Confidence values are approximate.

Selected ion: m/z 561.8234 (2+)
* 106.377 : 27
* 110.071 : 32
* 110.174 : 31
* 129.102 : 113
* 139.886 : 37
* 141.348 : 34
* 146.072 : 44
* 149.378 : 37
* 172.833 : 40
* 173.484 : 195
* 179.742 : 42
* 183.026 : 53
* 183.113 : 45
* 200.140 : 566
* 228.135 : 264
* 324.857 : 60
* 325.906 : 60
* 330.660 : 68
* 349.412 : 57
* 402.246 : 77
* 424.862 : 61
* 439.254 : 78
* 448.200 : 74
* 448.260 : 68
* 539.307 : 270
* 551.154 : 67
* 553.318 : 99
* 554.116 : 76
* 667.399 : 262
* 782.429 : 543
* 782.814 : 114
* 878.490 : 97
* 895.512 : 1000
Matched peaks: 895.512 y7; 200.140 a2; 782.429 y6; 539.307 y4; 228.135 b2; 667.399 y5; 878.490 y7-NH3; 439.254 b7²⁺; 402.246 y3; 448.260 y7²⁺; 110.071 H immonium
Putative peptide: NILDKHRQV (confidence 99%)
Modified residues: none; Precursor mass error: +1.5 ppm; Intensity explained: 69%; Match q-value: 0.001; Protein: DNA (cytosine-5)-methyltransferase 1 (DNMT1, P26358); Taxon: Homo sapiens; Residues the ladder does not order: N1-I2, Q8-V9

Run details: Species of origin: Homo sapiens. Digestion: none; peptides measured without protease treatment. These spectra were measured on Orbitrap Fusion.